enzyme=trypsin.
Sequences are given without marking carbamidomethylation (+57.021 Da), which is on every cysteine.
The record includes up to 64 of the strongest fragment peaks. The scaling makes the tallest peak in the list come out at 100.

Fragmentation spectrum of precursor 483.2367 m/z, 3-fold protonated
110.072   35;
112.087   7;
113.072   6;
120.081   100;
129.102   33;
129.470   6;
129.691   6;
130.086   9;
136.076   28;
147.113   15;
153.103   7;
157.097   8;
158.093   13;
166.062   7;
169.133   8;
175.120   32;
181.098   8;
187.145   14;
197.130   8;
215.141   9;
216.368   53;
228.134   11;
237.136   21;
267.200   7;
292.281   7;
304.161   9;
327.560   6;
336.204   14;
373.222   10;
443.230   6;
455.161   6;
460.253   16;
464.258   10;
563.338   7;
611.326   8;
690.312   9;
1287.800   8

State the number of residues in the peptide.
The peptide is 12 residues long.

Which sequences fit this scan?
VHVQFFDDSPTR (prob. 0.99)

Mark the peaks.
H immonium	110.072
R-NH3 immonium	112.087
F immonium	120.081
y1-NH3	158.093
y1	175.120
internal-VQ	228.134
b2	237.136
b3	336.204
y3	373.222
y4-NH3	443.230
y4	460.253
b4	464.258
b5	611.326
y6	690.312

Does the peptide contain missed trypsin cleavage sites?
No.

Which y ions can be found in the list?
y1, y3, y4 and y6.

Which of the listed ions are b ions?
b2, b3, b4 and b5.

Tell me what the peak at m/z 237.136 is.
m/z 237.136 represents b2, namely the first 2 residues (VH), charge 1+.